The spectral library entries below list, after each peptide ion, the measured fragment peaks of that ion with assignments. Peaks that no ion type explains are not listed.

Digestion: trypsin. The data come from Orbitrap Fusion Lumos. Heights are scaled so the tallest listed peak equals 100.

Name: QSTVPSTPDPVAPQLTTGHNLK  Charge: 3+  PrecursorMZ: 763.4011
167.0817	4	PS-18 internal
169.1336	6	VP-28 internal
185.0922	4	PS internal
197.1286	6	VP internal
213.0871	10	PD internal
216.0977	9	b2
226.1188	10	PQ internal
268.1294	11	PST-18 internal
268.1656	7	PVA internal
286.1400	5	PST internal
299.1355	16	b3-18
310.1400	4	PDP internal
314.1356	4	TPD internal
317.1463	7	b3
374.2404	5	y3
398.2035	11	b4-18
409.2085	5	PDPV internal
416.2134	4	b4
498.2205	17	PSTPD internal
511.2976	5	y4
568.3203	9	y5
669.3677	11	y6
683.3361	5	b7-18
770.4156	20	y7
883.4994	22	y8
895.4159	10	b9-18
913.4262	4	b9
994.5326	7	y9-17
1011.5542	5	y9
1090.5980	6	y10-18
1091.5813	6	y10-17
1108.6095	100	y10
1179.6465	33	y11
1375.7607	26	y13
1587.8451	15	y15
1872.9802	5	y18
Probability: 99%

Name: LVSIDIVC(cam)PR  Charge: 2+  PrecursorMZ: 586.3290
175.1185	43	y1
185.1643	31	a2
213.1594	13	b2
272.1704	15	y2
432.1993	8	y3
531.2701	8	y4
644.3562	19	y5
759.3818	26	y6
959.4943	100	y8
Probability: 99%

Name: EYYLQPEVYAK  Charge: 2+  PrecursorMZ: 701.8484
129.1021	5	y1-18
130.0858	3	y1-17
136.0757	59	immonium Y
147.1124	8	y1
199.1078	2	PE-28 internal
201.1233	3	y2-17
218.1499	9	y2
227.1026	18	PE internal
229.1181	3	EV internal
242.1495	7	LQ internal
249.1597	13	YL-28 internal
265.1181	58	a2
275.1027	8	b2-18
277.1548	7	YL internal
293.1131	34	b2
326.1714	28	PEV internal
327.1334	3	YY internal
337.1512	1	QPE-18 internal
355.1619	1	QPE internal
381.2137	25	y3
405.2132	5	YLQ internal
408.7164	3	y7-18^2
409.2092	9	y7-17^2
438.1664	16	b3-18
456.1763	13	b3
480.2814	17	y4
489.2349	11	PEVY internal
551.2507	2	b4-18
560.2737	8	PEVYA internal
609.3259	5	y5
706.3768	100	y6
816.4241	15	y7-18
817.4122	36	y7-17
834.4359	10	y7
947.5194	19	y8
1110.5819	15	y9
Probability: 99%

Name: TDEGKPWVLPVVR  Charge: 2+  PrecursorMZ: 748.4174
175.1189	4	y1
186.1233	10	GK internal
189.0869	2	a2
197.1284	1	PV internal
217.0818	9	b2
245.0766	2	DE internal
256.1445	2	PW-28 internal
257.1604	1	y2-17
284.1398	6	PW internal
297.1561	2	EGK-18 internal
302.0994	1	DEG internal
315.1669	1	EGK internal
328.1162	1	b3-18
346.1254	2	b3
383.2091	8	PWV internal
403.1472	1	b4
453.2831	4	y4-17
470.3105	7	y4
496.2938	2	PWVL internal
531.2452	1	b5
566.3690	1	y5-17
583.3949	6	y5
628.2933	1	b6
682.4642	8	y6
868.5447	9	y7
948.5737	1	y8-17
965.5969	100	y8
1150.7159	2	y10
Probability: 99%